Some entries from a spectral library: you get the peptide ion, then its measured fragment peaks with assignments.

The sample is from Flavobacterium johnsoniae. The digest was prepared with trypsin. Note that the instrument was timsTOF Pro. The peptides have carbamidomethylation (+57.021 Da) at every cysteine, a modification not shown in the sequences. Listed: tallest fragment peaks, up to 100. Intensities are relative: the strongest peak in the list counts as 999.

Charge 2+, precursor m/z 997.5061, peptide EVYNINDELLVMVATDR
351.201 142
392.198 116
393.183 116
395.076 207
395.523 82
398.220 182
399.188 102
407.270 167
426.130 122
456.244 145
460.196 173
462.233 85 "y4"
463.234 114
477.244 102
482.235 119
499.294 116
501.242 182
519.272 105
561.297 352 "y5"
574.289 114
575.284 111
587.317 102
599.305 170
601.291 187 "b5-H2O"
601.307 125
605.255 131
620.303 167
620.318 108
647.354 193
669.338 119
692.339 999 "y6"
692.359 272
699.332 156
702.879 162
716.318 108 "b6-NH3"
717.357 94
728.315 122
763.367 111
780.415 182
791.406 162 "y7"
795.439 82
805.380 185
808.740 150
849.380 125
864.342 159
866.387 111
870.475 128
880.398 79
882.933 145
883.949 179
885.480 88
887.456 142 "y8-NH3"
895.474 65
904.494 173 "y8"
911.992 91
915.467 176
922.437 102
924.473 131 "y16-NH3 2+"
977.418 142 "b8"
983.524 116
988.984 88 "precursor-NH3 2+"
990.529 153
1000.496 165
1000.531 108 "y9-NH3"
1000.917 128
1002.270 116
1006.425 162
1015.518 182
1024.049 219
1024.535 148
1072.044 159
1090.513 114 "b9"
1119.055 150
1121.594 74
1128.605 62 "y10-H2O"
1135.531 167
1146.604 105 "y10"
1166.567 119
1171.082 159
1174.623 105
1182.696 108
1187.559 150
1188.557 150
1223.642 145
1225.620 68
1262.313 167
1265.629 131
1278.647 85
1279.644 136
1289.690 62
1291.670 125
1302.671 125 "b11"
1307.715 261
1320.679 82
1323.621 167
1375.680 343 "y12"
1377.670 116
1465.654 82
1533.761 102
1533.829 77
Confidence: highly likely

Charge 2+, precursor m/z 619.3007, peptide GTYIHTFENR
248.134 48
289.164 42 "y2"
304.129 233 "b3-H2O"
322.139 133 "b3"
393.183 94 "y6-H2O 2+"
418.205 64 "y3"
441.187 35
449.726 71 "y7-H2O 2+"
450.233 52
451.268 23
459.188 57
459.724 71
497.212 42
499.258 30
509.250 26
515.224 36 "int(HTFE)"
523.249 94 "b9-H2O 2+"
524.195 11
529.254 22
531.767 60
533.217 41
540.261 61 "y8 2+"
544.289 191
551.806 72
565.272 255 "y4"
582.244 41
598.290 75
609.821 31
610.787 89 "precursor-NH3 2+"
611.367 11
612.742 28
616.896 12
629.268 35
631.021 15
633.509 10
666.298 41
666.322 667 "y5"
677.298 41
719.335 24
727.298 57
785.369 42 "y6-H2O"
786.345 40 "y6-NH3"
802.381 12 "b7-H2O"
803.375 999 "y6"
806.648 11
807.993 12
820.391 31 "b7"
833.455 44
916.454 145
916.466 213 "y7"
918.503 18
931.443 38 "b8-H2O"
988.506 31
1022.555 19
1063.480 52 "b9"
1080.526 119
1083.528 52
1219.589 350
1237.596 869 "precursor"
Confidence: almost certain

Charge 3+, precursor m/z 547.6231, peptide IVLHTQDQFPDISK
213.161 94 "b2"
234.144 108 "y2"
271.176 222
295.176 121
311.141 91
331.190 72
340.123 91
341.119 118
361.218 205
382.075 82
384.916 75
395.211 90 "b7-H2O 2+"
404.218 125 "b7 2+"
408.150 126
409.712 108
410.164 82
437.214 81
463.308 115 "b4"
464.537 112
477.144 74
482.235 97
490.234 139
497.215 117
497.685 77
498.240 74
499.679 87
510.273 78
514.323 88
517.416 118
519.687 98
520.554 105
527.176 70
527.703 94
528.165 85
529.144 99
529.884 134
533.126 80
534.271 136
536.205 97
539.231 112
541.296 124 "y5-H2O"
552.204 75
558.196 141
559.308 430 "y5"
562.739 122
574.099 78
587.172 108
588.773 81
591.974 82
593.304 80
593.325 210
599.580 151
610.302 80
612.315 71
614.311 77
614.872 119
619.759 71
620.259 247
635.759 88
655.778 90
658.323 72 "y11 2+"
659.331 178
665.342 99
668.360 90
670.297 80
670.326 88
679.351 135
684.872 105
694.737 85
695.355 71 "b12-H2O 2+"
703.341 98
706.324 104
706.376 80 "y6"
707.377 122
715.363 176
718.341 270
724.338 71
732.385 139
732.873 80
732.898 141
757.390 88
761.896 219
769.905 72
807.437 323 "b7"
832.454 72
861.854 80
901.512 80
914.471 91
918.465 102 "b8-NH3"
932.473 95
932.493 222
935.479 250
935.502 78 "b8"
944.465 125
1046.436 81
1046.548 119
1049.583 109
1367.563 469
1527.783 249 "y13"
1539.799 999
Confidence: almost certain

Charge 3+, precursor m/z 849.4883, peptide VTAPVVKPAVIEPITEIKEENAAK
254.147 15 "b3-H2O"
296.196 12 "int(PVV)"
312.192 11 "int(PIT)"
403.228 11 "y4"
424.292 12 "int(PVVK)"
450.271 13 "b5-H2O"
467.280 30
510.292 12 "int(PAVIE)"
532.272 11 "y5"
549.337 20 "b6-H2O"
566.795 16 "y10 2+"
567.350 33 "b6"
661.312 27 "y6"
691.445 13
695.448 23 "b7"
789.409 31 "y7"
804.534 12
816.802 12
902.497 43 "y8"
905.582 11
933.577 13
934.586 17
962.599 23 "b10"
992.055 14
1004.610 13
1031.538 18 "y9"
1076.689 13
1132.586 25 "y10"
1204.728 79 "b12"
1342.722 175 "y12"
1453.762 24 "y13-H2O"
1471.761 23 "y13"
1852.010 97 "y17"
1980.107 49 "y18"
2079.168 28 "y19"
2178.251 11 "y20"
2180.246 12
2258.284 24 "b21"
2275.292 84 "y21"
2275.300 145
2329.318 18 "b22"
2346.331 97 "y22"
2400.338 12 "b23"
2447.388 20 "y23"
2449.385 11
2528.425 42
2546.451 999 "precursor"
Confidence: almost certain